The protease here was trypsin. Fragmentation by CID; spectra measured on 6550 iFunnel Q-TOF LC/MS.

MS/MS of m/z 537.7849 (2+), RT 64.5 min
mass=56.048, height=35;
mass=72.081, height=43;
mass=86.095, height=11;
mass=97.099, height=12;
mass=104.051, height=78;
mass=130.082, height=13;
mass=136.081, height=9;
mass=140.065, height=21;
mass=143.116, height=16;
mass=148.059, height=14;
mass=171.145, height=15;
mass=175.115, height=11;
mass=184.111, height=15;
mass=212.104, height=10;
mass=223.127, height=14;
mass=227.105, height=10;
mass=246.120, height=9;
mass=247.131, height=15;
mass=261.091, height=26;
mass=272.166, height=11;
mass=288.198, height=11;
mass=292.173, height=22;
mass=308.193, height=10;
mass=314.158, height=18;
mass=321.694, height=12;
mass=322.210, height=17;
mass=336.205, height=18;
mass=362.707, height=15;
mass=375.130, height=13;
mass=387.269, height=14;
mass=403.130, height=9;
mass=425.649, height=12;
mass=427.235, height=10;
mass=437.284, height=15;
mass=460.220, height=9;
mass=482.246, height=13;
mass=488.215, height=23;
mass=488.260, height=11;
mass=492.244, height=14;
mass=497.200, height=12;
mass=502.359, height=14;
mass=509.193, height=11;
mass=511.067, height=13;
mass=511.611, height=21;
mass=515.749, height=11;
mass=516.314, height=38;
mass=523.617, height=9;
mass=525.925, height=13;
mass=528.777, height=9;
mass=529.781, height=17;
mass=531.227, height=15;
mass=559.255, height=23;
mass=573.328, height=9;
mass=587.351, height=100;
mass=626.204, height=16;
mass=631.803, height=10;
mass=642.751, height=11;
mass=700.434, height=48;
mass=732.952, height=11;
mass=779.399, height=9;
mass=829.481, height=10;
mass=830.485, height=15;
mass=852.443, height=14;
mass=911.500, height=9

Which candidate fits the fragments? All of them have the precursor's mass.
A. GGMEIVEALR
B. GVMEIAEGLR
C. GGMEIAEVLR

C, which is GGMEIAEVLR. The matched b and y ions number 6 for A, 1 for B and 9 for C.

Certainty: 0.99
Labelled peaks:
587.351: y5
104.051: immonium M
700.434: y6
72.081: immonium V
516.314: y4
559.255: b6
488.215: b5
387.269: y3
375.130: b4
288.198: y2
86.095: immonium L/I
829.481: y7
460.220: a5
528.777: p-H2O++